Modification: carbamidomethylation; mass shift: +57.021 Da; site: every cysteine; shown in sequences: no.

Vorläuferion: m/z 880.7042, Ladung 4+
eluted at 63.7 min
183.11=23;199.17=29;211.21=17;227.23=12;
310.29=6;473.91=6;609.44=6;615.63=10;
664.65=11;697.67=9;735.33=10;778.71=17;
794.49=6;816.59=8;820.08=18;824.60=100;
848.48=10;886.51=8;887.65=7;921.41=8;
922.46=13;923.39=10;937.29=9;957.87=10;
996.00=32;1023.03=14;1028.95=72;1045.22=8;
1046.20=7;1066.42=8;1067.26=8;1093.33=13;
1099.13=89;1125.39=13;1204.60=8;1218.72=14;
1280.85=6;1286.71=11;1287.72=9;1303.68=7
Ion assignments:
ion	m/z
y6	735.33
y7	848.48
y10	1204.60
y11	1303.68
y13^2	794.49
y15^2	886.51
y16^2	937.29
y18^2	1045.22
y27^3	1028.95
y28^3	1066.42
b2	227.23
b15^2	824.60
a2	199.17
y25^3 or b18-18^2	957.87
y19^2 or b30^3	1125.39
y22^2 or y11-17	1286.71
What it could be: {"IIPIVNGQIHSVCSETPSHFVQDLLTMEQVK": "99%"}
Elemental formula: C155H251N41O48S2 | Precursor mass error: -0.7 ppm | Explained intensity: 47% | Bonds covered: 11 of 30 | Source protein: Peroxisomal biogenesis factor 3 (PEX3, P56589) | Neutral mass: 3518.788 Da | Residues the ladder does not order: V5-C13, S14-E15, P17-S18, H19-F20, Q22-L24, T26-K31

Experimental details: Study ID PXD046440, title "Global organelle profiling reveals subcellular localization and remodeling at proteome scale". The study covers Homo sapiens and Human coronavirus OC43. Conditions of this sample: strain: HEK293; material: cells. Proteolysis was carried out with trypsin. The instrument in this experiment was Orbitrap Fusion Lumos; ions were fragmented by HCD. The fragment scans are low resolution (about ±0.5 m/z).